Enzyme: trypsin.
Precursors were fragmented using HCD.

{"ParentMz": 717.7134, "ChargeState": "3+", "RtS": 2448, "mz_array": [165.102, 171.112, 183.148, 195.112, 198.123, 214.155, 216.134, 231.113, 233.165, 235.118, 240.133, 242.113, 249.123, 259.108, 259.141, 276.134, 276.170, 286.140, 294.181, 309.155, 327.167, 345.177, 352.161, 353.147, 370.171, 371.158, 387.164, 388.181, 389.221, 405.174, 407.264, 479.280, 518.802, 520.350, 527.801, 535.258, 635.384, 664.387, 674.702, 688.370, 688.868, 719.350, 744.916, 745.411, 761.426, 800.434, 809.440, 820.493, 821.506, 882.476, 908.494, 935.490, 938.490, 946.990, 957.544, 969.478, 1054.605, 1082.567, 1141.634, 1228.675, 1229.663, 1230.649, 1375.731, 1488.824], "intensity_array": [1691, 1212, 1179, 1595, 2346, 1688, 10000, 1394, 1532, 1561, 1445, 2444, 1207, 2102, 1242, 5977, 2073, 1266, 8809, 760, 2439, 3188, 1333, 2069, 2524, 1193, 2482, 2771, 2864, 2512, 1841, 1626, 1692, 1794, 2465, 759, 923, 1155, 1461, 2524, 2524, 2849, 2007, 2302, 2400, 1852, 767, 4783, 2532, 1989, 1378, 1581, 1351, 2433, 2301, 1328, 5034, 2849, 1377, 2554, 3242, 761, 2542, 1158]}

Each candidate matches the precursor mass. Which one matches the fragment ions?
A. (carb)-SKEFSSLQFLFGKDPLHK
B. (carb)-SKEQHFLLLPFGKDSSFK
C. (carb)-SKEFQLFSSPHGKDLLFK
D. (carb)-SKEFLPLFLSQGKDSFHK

C fits best. The b and y ions that match come to 7 for A, 5 for B, 20 for C and 5 for D.

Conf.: very strong
Peak annotations:
internal PH 235.118
b(2)-NH3 242.113
b(2) 259.141
internal FQ 276.134
y(2)-H2O 276.170
y(2) 294.181
b(3)-H2O 370.171
b(3)-NH3 371.158
internal EFQ-H2O 387.164
b(3) 388.181
internal FQL 389.221
internal EFQ 405.174
y(3) 407.264
y(8)^2+ 479.280
y(9)-H2O^2+ 518.802
y(4) 520.350
y(9)^2+ 527.801
b(4) 535.258
y(5) 635.384
y(12)^2+ 688.370
y(12)^2+ iso1 688.868
y(13)^2+ 744.916
y(13)^2+ iso1 745.411
y(14)-NH3^2+ 800.434
y(7) 820.493
y(15)^2+ 882.476
y(16)-NH3^2+ 938.490
y(16)^2+ 946.990
y(8) 957.544
y(9) 1054.605
y(10) 1141.634
y(11) 1228.675
y(12) 1375.731
y(13) 1488.824